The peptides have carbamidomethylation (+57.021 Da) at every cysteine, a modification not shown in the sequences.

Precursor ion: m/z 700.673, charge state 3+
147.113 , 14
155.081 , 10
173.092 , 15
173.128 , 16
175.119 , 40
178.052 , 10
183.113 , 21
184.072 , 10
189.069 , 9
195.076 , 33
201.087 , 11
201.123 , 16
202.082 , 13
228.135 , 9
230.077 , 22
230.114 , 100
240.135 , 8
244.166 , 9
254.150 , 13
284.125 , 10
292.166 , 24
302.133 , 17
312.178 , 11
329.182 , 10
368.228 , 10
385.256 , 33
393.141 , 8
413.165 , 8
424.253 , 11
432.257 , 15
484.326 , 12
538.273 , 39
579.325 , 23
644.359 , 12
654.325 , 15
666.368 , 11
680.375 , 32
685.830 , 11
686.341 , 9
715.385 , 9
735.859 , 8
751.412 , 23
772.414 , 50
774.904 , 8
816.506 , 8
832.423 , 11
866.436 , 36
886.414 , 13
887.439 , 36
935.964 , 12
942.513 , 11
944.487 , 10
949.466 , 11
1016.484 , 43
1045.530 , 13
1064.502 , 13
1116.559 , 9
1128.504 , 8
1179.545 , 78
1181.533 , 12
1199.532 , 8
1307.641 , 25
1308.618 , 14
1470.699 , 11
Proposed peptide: TQVTAEYKYEDGACVPLR, probability 99%
Molecular formula: C91H142N24O31S | Calculated mass: 2098.9994 Da | Matched intensity: 55% | Bonds covered: 13 of 17 | Stretches of unproven order: T1-Q2, T4-E6, P16-L17
Assigned peaks: {"230.114": "b2+", "1179.545": "y10+", "772.414": "y7+", "1016.484": "y9+", "175.119": "y1+", "887.439": "y8+", "385.256": "y3+", "1307.641": "y11+", "292.166": "int(YK)", "183.113": "int(VT-H2O)", "302.133": "int(TAE)", "201.123": "int(VT)", "173.128": "int(VT-CO)", "173.092": "int(TA)", "654.325": "y11++", "886.414": "y15++", "644.359": "y5+", "484.326": "y4+", "201.087": "int(AE)", "1470.699": "y12+", "329.182": "b3+", "155.081": "int(TA-H2O)", "368.228": "y3-NH3+", "284.125": "int(TAE-H2O)", "715.385": "y6+", "228.135": "int(QV)", "735.859": "y12++"}

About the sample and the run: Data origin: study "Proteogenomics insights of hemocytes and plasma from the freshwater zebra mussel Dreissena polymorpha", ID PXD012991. The biological source of the sample is Dreissena polymorpha. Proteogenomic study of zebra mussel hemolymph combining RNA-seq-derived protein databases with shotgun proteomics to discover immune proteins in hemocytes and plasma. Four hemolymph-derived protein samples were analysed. Protease used: trypsin. Spectra were acquired on Q Exactive.